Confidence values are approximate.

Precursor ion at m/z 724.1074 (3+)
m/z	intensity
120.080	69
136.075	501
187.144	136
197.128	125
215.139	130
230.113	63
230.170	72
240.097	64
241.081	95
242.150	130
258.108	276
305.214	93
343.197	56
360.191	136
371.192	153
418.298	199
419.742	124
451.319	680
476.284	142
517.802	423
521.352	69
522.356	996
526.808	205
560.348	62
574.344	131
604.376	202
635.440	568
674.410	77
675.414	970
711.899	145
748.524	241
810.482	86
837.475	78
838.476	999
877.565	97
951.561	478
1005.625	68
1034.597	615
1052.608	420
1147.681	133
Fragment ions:
m/z 451.32: y1
m/z 522.36: y2
m/z 635.44: y3
m/z 748.52: y4
m/z 877.57: y5
m/z 1005.63: y6
m/z 418.30: b1
m/z 604.38: b2
m/z 675.41: b3
m/z 838.48: b4
m/z 951.56: b5
m/z 1052.61: b6
m/z 1034.60: b6-H2O
m/z 1147.68: b7-H2O
m/z 810.48: a4
m/z 187.14: internal LT-CO
m/z 197.13: internal LT-H2O
m/z 215.14: internal LT
m/z 230.11: internal QE-CO
m/z 240.10: internal QE-H2O
m/z 242.15: internal IQ
m/z 258.11: internal QE
m/z 343.20: internal TIQ
m/z 371.19: internal IQE
m/z 136.08: imm Y
m/z 305.21: whole tag
Possible sequences:
#1 [+304.2071]-LWAYLTIQELLAK[+304.2071] | 0.99
Modifications: a TMTpro tag on the N-terminus and a TMTpro tag on K13; Chemical formula: C92[13C]14H170N18[15N]4O25; Calculated monoisotopic mass: 2169.3059 Da; Mass error: -2.5 ppm; Intensity explained: 82%; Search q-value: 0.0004; Organism: Homo sapiens; Measured neutral mass: 2169.300 Da; Order taken from the database: none

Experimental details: Organism: Homo sapiens. The digestion used trypsin. Mass spectrometer Orbitrap Exploris 480, fragmentation HCD.